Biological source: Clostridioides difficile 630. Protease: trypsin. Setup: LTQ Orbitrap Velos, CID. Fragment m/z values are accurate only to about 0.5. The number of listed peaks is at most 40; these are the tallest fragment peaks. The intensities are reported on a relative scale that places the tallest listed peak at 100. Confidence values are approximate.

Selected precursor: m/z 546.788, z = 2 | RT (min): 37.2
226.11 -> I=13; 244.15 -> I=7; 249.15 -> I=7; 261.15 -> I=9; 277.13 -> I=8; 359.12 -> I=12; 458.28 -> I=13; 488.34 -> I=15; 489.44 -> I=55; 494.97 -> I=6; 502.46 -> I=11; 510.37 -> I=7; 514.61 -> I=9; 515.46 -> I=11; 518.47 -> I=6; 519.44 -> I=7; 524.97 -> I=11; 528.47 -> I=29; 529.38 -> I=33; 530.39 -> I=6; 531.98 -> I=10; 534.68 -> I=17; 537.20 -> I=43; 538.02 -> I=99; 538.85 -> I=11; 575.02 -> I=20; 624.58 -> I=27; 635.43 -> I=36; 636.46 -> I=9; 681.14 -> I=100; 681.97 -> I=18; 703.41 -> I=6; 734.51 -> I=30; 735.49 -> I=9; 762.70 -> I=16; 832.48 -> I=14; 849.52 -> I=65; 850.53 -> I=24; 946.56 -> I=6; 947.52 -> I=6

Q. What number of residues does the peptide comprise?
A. Residue count: 9.

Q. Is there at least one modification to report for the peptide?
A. No, nothing to report.

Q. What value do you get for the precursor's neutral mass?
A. Mass (neutral) 1091.561 Da, computed as (m/z − 1.00728) × 2.

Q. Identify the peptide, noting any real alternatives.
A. DKDVFNINK [very high]

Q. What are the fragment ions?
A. precursor-H2O 2+ = 538.02, y7 = 849.52, y8 2+ = 489.44, y5 = 635.43, y6 = 734.51, y7 isotope = 850.53, y4 = 488.34, b7 = 832.48, b4 = 458.28, b2-H2O = 226.11, b3 = 359.12, y6 isotope = 735.49, y5 isotope = 636.46, y2 = 261.15, b8 = 946.56

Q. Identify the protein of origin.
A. Elongation factor G (EF-G) (fusA1, Q18CA6), residues 288 to 296.

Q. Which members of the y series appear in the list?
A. y2, y4, y5, y6, y7 and y8.

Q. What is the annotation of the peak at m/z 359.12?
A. The peak at m/z 359.12 is the ion b3, which here means the first 3 residues (DKD), charge 1+.

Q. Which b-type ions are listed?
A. b3, b4, b7 and b8.